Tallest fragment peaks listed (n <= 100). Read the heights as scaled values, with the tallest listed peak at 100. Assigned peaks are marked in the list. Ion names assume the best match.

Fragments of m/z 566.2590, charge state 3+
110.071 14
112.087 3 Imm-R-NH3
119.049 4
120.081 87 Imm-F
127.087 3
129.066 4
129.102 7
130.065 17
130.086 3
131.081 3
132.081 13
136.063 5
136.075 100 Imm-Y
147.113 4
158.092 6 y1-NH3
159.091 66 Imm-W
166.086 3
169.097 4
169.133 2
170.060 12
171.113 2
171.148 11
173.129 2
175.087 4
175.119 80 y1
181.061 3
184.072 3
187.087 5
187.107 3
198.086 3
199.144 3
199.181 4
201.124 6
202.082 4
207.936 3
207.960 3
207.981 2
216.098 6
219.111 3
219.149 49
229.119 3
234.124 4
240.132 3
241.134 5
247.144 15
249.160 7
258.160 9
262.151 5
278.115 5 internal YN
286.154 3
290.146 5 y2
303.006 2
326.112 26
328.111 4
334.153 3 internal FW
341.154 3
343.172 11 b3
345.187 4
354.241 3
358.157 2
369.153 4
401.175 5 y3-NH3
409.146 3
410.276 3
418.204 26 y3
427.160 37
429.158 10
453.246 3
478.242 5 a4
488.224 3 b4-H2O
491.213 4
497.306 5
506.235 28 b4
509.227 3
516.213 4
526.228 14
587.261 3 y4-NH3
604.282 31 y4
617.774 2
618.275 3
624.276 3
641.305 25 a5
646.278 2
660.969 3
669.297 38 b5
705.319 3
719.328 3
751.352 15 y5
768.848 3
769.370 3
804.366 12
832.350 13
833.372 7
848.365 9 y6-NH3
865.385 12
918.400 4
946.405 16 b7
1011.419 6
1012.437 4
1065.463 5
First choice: RGEYYYNFWQDR
ID confidence: very likely, 90%
Mods: none; Theoretical neutral mass: 1695.7430 Da; Error: +7.2 ppm; Intensity explained: 54%; Bonds covered: 8 of 11; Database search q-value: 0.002; Neutral mass: 1695.755 Da

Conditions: The peptides come from proteins digested with trypsin. Peptides were fragmented with HCD and the spectra were recorded on Q Exactive.